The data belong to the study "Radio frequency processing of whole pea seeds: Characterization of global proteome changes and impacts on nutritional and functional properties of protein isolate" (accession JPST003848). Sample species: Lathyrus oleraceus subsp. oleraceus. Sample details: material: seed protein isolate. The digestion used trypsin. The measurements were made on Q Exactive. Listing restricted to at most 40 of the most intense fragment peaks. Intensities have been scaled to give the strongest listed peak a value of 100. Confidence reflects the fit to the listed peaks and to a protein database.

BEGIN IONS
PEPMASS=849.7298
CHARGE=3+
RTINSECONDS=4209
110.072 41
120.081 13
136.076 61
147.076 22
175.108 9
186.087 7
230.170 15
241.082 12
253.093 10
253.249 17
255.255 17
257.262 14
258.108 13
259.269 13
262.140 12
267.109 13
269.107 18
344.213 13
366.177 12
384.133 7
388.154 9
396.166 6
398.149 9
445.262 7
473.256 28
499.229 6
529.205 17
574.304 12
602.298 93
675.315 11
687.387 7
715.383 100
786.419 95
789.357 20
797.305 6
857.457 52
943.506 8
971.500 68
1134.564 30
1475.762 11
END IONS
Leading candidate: (+229.16)-NEELAANYLLDHMHEFDEQ [0.99]
Precursor error: +3.5 ppm
Explained intensity: 84%
Bonds covered: 10 of 18
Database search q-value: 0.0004
Species: Pisum sativum
Neutral mass: 2546.168 Da
Identified fragments:
147.076,y1
344.213,b1
473.256,b2
602.298,b3
715.383,b4
786.419,b5
857.457,b6
971.500,b7
1134.564,b8
1475.762,b11
258.108,y2-H2O
445.262,a2
574.304,a3
687.387,a4
943.506,a7
186.087,internal-AN
253.093,internal-DH
267.109,internal-HE
269.107,internal-HM
366.177,internal-LDH
384.133,internal-DHM
398.149,internal-MHE
529.205,internal-HEFD
110.072,imm(H)
120.081,imm(F)
136.076,imm(Y)
230.170,tag ion